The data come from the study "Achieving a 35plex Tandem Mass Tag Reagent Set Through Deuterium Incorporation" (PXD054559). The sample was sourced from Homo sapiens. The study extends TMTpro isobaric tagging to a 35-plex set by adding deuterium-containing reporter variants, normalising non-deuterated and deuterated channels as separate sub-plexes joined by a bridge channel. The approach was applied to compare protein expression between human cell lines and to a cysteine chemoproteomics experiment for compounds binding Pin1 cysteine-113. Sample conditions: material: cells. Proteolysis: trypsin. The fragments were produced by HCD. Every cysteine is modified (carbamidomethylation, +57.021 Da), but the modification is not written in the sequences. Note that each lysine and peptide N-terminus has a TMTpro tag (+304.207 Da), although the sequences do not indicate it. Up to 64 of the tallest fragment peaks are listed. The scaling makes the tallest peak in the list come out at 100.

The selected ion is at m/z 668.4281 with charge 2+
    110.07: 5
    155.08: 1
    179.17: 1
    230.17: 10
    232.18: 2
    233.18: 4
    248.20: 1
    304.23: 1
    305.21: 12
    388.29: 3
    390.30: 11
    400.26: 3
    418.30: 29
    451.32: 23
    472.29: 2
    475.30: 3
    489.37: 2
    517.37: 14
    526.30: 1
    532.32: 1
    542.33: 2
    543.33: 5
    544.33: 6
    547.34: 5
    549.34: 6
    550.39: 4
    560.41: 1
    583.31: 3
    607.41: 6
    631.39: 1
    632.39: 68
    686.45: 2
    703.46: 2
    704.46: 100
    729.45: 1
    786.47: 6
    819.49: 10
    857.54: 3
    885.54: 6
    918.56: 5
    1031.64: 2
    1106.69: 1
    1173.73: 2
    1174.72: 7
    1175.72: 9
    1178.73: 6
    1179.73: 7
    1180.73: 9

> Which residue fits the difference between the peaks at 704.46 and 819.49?
Peak-to-peak difference 115.03; matches aspartate (D), residue mass 115.03.

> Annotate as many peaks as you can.
451.32 is y1, 550.39 is y2, 607.41 is y3, 704.46 is y4, 819.49 is y5, 918.56 is y6, 418.30 is b1, 517.37 is b2, 632.39 is b3, 729.45 is b4, 786.47 is b5, 885.54 is b6, 686.45 is y4-18, 390.30 is a1, 489.37 is a2, 857.54 is a6, 155.08 is internal PG, 305.21 is intact tag

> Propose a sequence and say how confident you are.
LVDPGVK
Estimated confidence: confident

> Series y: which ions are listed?
y1, y2, y3, y4, y5 and y6.

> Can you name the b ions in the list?
b1, b2, b3, b4, b5 and b6.

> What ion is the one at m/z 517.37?
Peak at m/z 517.37, assigned b2: the first 2 residues (LV), charge 1+.

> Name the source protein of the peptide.
Signal recognition particle subunit SRP54 (SRP54, P61011), residues 86 to 92.